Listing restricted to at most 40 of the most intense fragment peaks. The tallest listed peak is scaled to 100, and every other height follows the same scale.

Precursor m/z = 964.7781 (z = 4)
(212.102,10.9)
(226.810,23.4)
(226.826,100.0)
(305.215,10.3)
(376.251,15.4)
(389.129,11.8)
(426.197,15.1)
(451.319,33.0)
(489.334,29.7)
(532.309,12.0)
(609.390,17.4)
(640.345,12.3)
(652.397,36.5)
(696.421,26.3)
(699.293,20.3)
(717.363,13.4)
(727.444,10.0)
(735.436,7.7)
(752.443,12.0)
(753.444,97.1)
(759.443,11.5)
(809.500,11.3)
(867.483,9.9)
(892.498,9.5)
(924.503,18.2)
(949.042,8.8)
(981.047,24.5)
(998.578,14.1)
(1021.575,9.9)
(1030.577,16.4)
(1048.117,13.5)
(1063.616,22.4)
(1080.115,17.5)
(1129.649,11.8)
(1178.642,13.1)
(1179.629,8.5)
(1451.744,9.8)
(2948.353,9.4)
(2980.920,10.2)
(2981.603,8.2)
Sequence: [TMTpro]-AIYTPNVDTGDFVVVINTDK[TMTpro]M[Oxidation]ELSGTK[TMTpro] (prob. 99%)
Molecular formula: C153[13C]21H282N34[15N]6O54S | Monoisotopic mass: 3855.0797 Da | Cleavages seen: 18 of 26 | Protein's organism: Bdellovibrio bacteriovorus | Measured neutral mass: 3855.083 Da
Labelled peaks:
(212.102,10.9) int(PN)
(226.810,23.4) ?
(226.826,100.0) ?
(305.215,10.3) cleaved tag
(376.251,15.4) b1
(389.129,11.8) int(DTGD)
(426.197,15.1) int(PNVD)
(451.319,33.0) y1
(489.334,29.7) b2
(532.309,12.0) ?
(609.390,17.4) y3
(640.345,12.3) ?
(652.397,36.5) b3
(696.421,26.3) y4
(699.293,20.3) ?
(717.363,13.4) ?
(727.444,10.0) y8-CH4SO^2
(735.436,7.7) b4-H2O
(752.443,12.0) ?
(753.444,97.1) b4
(759.443,11.5) y8^2
(809.500,11.3) y5
(867.483,9.9) y10^2
(892.498,9.5) ?
(924.503,18.2) y11^2
(949.042,8.8) y12-CH4SO^2
(981.047,24.5) y12^2
(998.578,14.1) y13-CH4SO^2
(1021.575,9.9) y13-H2O^2
(1030.577,16.4) y13^2
(1048.117,13.5) y14-CH4SO^2
(1063.616,22.4) b7
(1080.115,17.5) y14^2
(1129.649,11.8) y15^2
(1178.642,13.1) b8
(1179.629,8.5) ?
(1451.744,9.8) b11
(2948.353,9.4) ?
(2980.920,10.2) ?
(2981.603,8.2) ?

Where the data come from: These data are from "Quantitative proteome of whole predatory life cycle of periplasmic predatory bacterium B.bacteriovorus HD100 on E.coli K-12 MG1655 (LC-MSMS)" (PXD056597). The material is from Bdellovibrio bacteriovorus HD100. Experimental condition: strain: HD100 and K-12 MG1655; material: cell pellet; genotype: wild type; medium: Ca/HEPES buffer. Digestion was done with trypsin. Measured on Orbitrap Fusion Lumos.